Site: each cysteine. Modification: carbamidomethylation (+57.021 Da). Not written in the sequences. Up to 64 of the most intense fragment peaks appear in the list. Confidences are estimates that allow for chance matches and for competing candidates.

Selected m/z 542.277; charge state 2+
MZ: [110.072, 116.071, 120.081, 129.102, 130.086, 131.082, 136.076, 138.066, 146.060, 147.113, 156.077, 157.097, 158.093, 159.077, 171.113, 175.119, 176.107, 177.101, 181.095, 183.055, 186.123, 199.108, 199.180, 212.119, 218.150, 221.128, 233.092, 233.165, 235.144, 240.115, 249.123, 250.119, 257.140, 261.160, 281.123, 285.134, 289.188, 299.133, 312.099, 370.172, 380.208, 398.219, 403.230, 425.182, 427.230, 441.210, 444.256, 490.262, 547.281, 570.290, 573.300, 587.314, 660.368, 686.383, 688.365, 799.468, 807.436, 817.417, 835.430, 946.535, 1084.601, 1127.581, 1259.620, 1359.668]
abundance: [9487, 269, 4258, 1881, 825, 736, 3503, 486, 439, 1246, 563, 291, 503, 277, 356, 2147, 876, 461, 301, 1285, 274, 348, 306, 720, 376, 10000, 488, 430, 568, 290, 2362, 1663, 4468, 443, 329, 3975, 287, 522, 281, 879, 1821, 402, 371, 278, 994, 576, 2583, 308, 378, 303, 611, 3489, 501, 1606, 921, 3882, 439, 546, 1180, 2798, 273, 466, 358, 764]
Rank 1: TFFTPSNAAK - 0.99
PTMs: none | Share of listed intensity explained: 36% | Bond coverage: 8 of 9 | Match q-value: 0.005 | Precursor neutral mass: 1082.539 Da | Specificity: one end was not made by the enzyme
Annotated peaks:
m/z 147.113: y1
m/z 218.150: y2
m/z 289.188: y3
m/z 403.230: y4
m/z 490.262: y5
m/z 587.314: y6
m/z 688.365: y7
m/z 835.430: y8
m/z 249.123: b2
m/z 129.102: y1-H2O
m/z 130.086: y1-NH3
m/z 570.290: y6-NH3
m/z 817.417: y8-H2O
m/z 221.128: a2
m/z 281.123: PSN-H2O internal
m/z 299.133: PSN internal
m/z 370.172: PSNA internal
m/z 441.210: PSNAA internal
m/z 120.081: imm(F)

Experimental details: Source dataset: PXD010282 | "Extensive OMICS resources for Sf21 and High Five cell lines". The study's record names Spodoptera frugiperda and Trichoplusia ni. Experimental condition: strain: Sf21; material: cells; extract: tryptic peptides, high pH reversed-phase prefractionated; method: MaxQuant Andromeda peak list, HCD FTMS. The proteins were cleaved with trypsin. Fragment m/z values are singly charged equivalents where a charge could be assigned, and as recorded otherwise.